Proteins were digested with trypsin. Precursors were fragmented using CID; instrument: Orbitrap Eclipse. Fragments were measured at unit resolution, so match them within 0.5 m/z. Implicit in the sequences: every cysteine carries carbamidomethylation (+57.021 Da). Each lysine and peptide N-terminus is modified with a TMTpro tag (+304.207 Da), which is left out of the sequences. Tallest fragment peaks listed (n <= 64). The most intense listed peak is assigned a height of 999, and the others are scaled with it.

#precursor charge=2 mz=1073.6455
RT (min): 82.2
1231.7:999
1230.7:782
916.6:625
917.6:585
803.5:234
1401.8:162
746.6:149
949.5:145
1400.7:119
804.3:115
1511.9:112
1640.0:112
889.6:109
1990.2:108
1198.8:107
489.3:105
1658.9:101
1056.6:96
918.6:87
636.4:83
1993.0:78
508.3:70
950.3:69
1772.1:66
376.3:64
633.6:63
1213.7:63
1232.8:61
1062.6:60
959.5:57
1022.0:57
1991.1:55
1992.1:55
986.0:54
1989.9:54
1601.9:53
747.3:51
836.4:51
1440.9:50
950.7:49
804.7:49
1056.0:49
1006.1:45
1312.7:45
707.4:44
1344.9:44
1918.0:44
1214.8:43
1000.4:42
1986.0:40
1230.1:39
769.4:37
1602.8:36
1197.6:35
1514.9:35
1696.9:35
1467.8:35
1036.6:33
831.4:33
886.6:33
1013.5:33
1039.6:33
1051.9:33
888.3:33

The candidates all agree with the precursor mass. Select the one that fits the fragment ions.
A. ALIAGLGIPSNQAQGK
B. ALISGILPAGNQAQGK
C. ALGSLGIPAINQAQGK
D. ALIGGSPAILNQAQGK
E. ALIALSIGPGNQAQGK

Selected: C, ALGSLGIPAINQAQGK. Matched b and y ions stand at 9 for A, 10 for B, 15 for C, 9 for D and 8 for E.

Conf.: 99%
Fragment ions:
m/z 376.3: b1
m/z 489.3: b2
m/z 508.3: y2
m/z 636.4: y3
m/z 707.4: y4
m/z 746.6: b5
m/z 803.5: b6
m/z 804.3: b6 iso1
m/z 916.6: b7
m/z 949.5: y6
m/z 950.3: y6 iso1
m/z 1013.5: b8
m/z 1056.6: a9
m/z 1062.6: y7
m/z 1197.6: b10
m/z 1213.7: y9-NH3
m/z 1214.8: y9-NH3 iso1
m/z 1230.7: y9
m/z 1400.7: y11
m/z 1640.0: y14-H2O